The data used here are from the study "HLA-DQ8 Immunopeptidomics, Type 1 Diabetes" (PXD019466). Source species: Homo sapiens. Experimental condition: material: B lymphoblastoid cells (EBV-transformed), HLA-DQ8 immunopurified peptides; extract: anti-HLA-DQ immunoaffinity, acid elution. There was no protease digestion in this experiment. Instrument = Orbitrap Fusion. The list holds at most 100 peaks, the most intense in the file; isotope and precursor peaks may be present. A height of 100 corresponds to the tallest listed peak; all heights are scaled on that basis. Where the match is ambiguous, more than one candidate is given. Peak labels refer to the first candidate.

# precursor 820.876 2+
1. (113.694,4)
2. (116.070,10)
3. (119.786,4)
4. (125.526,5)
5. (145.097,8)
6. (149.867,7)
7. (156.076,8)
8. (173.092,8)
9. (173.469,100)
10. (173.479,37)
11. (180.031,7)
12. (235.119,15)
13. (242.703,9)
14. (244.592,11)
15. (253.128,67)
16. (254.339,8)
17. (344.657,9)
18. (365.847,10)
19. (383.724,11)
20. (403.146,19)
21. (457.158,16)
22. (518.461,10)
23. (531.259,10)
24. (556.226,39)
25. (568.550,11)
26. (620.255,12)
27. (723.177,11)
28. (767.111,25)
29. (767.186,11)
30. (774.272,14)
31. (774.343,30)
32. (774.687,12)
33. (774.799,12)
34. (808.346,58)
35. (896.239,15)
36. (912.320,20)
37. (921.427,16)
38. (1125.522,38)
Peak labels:
- y1 +H, 156.08
- y2 +P, 253.13
- y7, 808.35
- y8 +L, 921.43
- y10 +GF, 1125.52
- b2 +TA, 173.09
- b4 +DD, 403.15
- y2-H2O, 235.12
- a2, 145.10
- internal-PEDD, 457.16
- internal-PEDDV, 556.23
Interpretation: TADDLGFLPEDDVPH
Confidence: 0.99
PTMs: none | Theoretical neutral mass: 1639.7366 Da | Explained intensity: 41% | Backbone bonds with an ion: 7 of 14 | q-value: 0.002 | Protein: Dyslexia-associated protein KIAA0319-like protein (KIAA0319L, Q8IZA0)